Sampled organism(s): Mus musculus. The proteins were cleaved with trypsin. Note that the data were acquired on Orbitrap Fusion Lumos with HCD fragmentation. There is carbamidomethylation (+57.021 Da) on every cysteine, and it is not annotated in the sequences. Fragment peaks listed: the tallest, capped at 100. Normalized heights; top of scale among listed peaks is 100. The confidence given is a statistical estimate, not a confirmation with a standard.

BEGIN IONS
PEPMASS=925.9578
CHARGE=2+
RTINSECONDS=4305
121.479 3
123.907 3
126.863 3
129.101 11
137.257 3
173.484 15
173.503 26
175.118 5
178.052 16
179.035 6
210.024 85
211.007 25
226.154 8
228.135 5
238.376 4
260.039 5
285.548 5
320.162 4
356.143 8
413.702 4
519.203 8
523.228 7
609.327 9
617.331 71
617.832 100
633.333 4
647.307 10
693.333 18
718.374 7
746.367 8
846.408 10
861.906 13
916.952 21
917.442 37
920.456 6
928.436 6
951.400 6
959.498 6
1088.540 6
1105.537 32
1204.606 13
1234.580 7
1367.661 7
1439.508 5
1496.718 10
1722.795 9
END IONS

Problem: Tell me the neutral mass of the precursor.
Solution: From (m/z − 1.00728) × 2 we get 1849.901 Da.

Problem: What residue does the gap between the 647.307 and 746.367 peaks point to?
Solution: Here the gap is 99.060, a match for valine (V) with its residue mass of 99.068.

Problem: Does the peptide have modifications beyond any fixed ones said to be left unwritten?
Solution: None.

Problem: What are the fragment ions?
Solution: {"y1": 175.118, "b2": 226.154, "int YVG": 320.162, "int PEE": 356.143, "int PEEY": 519.203, "y4": 523.228, "b5": 647.307, "y6": 693.333, "a6": 718.374, "b6": 746.367, "y15^2": 861.906, "precursor-H2O^2": 916.952, "precursor-NH3^2": 917.442, "y8": 920.456, "y10": 1105.537, "y11": 1204.606, "y12": 1367.661, "y13": 1496.718, "y15": 1722.795}

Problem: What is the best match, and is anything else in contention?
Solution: KPEEYVGQNIGLSTCR [very strong, 99%]

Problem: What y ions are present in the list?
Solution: y1, y4, y6, y8, y10, y11, y12, y13 and y15.

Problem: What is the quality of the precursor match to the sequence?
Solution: Using the theoretical m/z of 925.9569, one obtains an error of +1.0 ppm.